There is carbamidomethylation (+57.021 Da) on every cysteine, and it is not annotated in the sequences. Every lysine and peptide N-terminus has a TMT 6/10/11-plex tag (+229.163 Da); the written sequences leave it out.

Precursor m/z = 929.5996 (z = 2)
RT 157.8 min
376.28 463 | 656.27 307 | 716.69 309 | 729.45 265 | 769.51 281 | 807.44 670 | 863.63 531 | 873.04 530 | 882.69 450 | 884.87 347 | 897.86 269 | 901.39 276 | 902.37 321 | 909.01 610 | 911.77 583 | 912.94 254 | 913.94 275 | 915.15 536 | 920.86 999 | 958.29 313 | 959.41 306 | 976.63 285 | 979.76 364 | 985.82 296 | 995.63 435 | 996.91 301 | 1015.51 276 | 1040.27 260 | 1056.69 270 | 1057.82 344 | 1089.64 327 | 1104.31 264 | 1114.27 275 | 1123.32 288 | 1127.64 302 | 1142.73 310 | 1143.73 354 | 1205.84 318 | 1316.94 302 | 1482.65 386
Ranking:
  VNVNLLIFLLNK (0.99)
PTMs: only the fixed ones
Chemical formula: C83[13C]8H154N18[15N]2O20
Calculated mass: 1857.1857 Da
Error: -0.6 ppm
Backbone bonds with an ion: 7 of 11
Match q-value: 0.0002
Interpreted peaks:
376.28	y1
656.27	b4
716.69	y4
769.51	b5
863.63	y5
882.69	b6
920.86	prec-H2O++
976.63	y6
995.63	b7
1089.64	y7
1142.73	b8
1316.94	y9

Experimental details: Derived from Homo sapiens. The proteins were cleaved with trypsin. Spectra were recorded on Orbitrap Fusion Lumos using CID fragmentation. Fragments were measured at unit resolution, so match them within 0.5 m/z.